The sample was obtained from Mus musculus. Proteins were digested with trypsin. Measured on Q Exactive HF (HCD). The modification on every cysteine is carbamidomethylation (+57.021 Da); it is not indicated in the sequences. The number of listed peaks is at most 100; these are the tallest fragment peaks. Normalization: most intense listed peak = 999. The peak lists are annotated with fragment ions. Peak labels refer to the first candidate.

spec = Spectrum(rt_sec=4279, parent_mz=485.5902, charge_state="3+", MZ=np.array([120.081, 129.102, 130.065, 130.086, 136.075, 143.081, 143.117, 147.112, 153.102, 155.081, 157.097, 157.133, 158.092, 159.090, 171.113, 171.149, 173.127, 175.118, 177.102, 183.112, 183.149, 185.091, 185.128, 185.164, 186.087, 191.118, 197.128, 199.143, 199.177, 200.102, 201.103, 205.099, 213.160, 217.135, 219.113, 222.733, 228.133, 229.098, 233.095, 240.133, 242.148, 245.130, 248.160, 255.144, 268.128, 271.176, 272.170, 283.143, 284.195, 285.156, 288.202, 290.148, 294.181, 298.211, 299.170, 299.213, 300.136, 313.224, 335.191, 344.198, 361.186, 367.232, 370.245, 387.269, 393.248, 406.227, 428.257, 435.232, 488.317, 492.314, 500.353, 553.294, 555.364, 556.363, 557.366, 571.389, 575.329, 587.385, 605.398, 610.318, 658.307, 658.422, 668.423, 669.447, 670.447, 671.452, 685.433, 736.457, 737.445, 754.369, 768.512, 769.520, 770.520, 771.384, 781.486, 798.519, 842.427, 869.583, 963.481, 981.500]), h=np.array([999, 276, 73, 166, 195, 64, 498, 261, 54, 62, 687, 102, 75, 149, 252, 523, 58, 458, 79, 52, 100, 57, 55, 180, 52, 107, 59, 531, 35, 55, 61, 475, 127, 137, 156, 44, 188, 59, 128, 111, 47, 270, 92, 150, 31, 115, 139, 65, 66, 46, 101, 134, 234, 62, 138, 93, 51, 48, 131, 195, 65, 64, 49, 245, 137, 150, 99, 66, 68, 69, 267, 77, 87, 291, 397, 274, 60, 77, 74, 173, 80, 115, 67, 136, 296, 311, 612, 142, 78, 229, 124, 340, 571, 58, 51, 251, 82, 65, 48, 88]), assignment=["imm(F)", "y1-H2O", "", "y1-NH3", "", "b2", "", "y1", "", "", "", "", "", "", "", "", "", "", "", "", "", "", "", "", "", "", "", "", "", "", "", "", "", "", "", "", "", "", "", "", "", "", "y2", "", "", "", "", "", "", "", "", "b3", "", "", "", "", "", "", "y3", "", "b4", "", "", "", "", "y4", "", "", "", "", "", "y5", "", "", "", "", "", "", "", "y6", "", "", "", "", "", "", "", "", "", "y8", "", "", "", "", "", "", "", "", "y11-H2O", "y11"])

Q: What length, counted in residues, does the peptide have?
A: 16 residues in total.

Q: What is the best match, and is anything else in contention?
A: AAFALGGLGSGFASTK, very strong, 99%